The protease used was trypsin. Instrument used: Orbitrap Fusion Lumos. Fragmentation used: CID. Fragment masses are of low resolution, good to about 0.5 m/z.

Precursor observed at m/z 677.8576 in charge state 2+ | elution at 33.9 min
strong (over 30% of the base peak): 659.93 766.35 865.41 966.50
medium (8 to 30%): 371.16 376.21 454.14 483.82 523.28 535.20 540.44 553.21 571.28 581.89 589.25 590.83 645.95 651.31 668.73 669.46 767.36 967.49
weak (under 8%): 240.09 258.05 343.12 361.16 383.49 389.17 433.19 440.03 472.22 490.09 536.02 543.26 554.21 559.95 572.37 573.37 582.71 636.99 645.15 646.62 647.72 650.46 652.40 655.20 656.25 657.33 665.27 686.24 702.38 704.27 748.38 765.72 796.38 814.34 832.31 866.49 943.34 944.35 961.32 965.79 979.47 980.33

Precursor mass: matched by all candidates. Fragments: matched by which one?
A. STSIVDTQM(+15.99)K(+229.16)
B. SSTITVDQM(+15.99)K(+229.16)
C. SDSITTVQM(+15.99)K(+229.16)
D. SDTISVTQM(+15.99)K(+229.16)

B
Matched b and y ions by option: 10 for A, 16 for B, 6 for C and 6 for D.

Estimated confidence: 0.99
Peaks accounted for: 258.05 = b3-H2O; 361.16 = a4; 371.16 = b4-H2O; 376.21 = y1; 389.17 = b4; 433.19 = y5++; 472.22 = b5-H2O; 483.82 = y6++; 523.28 = y2; 540.44 = y7++; 571.28 = b6-H2O; 572.37 = b6-H2O isotope; 581.89 = y8-H2O++; 589.25 = b6; 590.83 = y8++; 651.31 = y3; 652.40 = y3 isotope; 668.73 = prec-H2O++; 686.24 = b7-H2O; 704.27 = b7; 748.38 = y4-H2O; 766.35 = y4; 767.36 = y4 isotope; 814.34 = b8-H2O; 832.31 = b8; 865.41 = y5; 866.49 = y5 isotope; 961.32 = b9-H2O; 966.50 = y6; 967.49 = y6 isotope; 979.47 = b9; 980.33 = b9 isotope